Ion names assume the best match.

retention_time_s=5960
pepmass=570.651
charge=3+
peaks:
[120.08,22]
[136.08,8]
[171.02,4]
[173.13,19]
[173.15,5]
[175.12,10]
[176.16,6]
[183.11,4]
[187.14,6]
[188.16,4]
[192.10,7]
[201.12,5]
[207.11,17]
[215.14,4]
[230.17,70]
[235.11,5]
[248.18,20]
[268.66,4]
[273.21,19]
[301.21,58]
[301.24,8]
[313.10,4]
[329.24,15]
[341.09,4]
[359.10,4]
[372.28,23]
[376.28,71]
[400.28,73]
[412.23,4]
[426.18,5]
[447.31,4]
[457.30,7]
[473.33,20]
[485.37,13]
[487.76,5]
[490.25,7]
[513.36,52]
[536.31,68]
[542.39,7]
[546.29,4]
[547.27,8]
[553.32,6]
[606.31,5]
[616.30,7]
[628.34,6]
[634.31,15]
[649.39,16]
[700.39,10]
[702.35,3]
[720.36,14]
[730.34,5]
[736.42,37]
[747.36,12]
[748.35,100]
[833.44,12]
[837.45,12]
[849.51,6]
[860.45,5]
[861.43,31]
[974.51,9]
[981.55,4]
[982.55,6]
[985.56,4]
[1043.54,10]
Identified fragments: -
Candidates: no peptide assigned
Neutral mass: 1708.931 Da

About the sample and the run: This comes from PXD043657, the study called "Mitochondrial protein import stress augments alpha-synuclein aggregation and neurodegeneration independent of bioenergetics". The analysed material came from Mus musculus. Digest: trypsin. The mass spectrometer used for acquisition was Orbitrap Fusion Lumos.